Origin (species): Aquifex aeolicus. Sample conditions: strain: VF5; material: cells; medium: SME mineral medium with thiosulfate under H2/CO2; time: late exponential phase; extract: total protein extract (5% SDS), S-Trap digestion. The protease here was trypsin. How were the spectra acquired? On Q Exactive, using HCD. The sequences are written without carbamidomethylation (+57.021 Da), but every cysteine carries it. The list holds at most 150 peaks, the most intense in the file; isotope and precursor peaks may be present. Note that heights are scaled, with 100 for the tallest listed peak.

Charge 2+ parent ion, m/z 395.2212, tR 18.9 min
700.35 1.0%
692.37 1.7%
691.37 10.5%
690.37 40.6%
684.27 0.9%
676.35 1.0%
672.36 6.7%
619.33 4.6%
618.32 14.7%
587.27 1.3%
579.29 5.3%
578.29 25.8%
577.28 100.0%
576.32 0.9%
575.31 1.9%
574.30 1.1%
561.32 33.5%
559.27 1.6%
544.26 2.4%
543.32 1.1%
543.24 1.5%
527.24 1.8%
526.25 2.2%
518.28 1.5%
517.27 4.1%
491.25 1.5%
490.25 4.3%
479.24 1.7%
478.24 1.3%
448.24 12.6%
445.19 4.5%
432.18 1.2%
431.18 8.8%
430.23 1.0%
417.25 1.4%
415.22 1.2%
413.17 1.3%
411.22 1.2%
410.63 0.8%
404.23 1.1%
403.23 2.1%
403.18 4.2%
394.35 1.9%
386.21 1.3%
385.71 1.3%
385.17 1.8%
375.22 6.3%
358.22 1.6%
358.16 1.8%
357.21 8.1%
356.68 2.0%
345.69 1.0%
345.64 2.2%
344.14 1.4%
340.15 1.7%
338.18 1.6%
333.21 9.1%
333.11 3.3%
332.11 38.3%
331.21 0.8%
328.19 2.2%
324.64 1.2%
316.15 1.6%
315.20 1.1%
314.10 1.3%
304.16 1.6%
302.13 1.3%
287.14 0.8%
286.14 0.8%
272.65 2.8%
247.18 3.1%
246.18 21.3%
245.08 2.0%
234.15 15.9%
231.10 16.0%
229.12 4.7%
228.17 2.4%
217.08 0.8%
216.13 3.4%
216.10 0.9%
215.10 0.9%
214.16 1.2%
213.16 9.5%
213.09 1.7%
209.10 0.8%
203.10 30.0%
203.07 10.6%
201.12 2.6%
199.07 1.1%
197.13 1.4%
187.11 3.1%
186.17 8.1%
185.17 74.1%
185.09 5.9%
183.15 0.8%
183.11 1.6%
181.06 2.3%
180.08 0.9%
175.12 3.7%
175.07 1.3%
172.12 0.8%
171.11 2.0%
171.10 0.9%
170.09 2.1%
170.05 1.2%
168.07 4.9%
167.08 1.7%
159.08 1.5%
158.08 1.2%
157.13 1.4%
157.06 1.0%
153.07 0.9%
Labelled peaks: int. SD-28 at 175.07; int. IS-18 at 183.11; a2 at 185.17; a2+i at 186.17; int. IS at 201.12; int. SD at 203.07; b2 at 213.16; b2+i at 214.16; int. DE-28 at 217.08; y2-18 at 228.17; int. EV at 229.12; int. DE at 245.08; y2 at 246.18; y2+i at 247.18; int. SDE-18 at 314.10; int. ISD at 316.15; int. SDE at 332.11; int. SDE+i at 333.11; int. DEV at 344.14; y6^2 at 345.69; y3-18 at 357.21; y3-18+i at 358.22; y3 at 375.22; b4 at 415.22; int. SDEV at 431.18; int. SDEV+i at 432.18; int. ISDE at 445.19; y4 at 490.25; y4+i at 491.25; b5-18 at 526.25; b5 at 544.26; y5-18 at 559.27; y5 at 577.28; y5+i at 578.29; y5+2i at 579.29; y6-18 at 672.36; y6 at 690.37; y6+i at 691.37; y6+2i at 692.37
Top candidate: VISDEVK
Est. probability: 0.99
PTMs: none
Chemical formula: C34H60N8O13
Source protein: Uncharacterized protein aq_2088 (aq_2088, O67861)
Location: 77-83
Organism: Aquifex aeolicus
Precursor neutral mass: 788.428 Da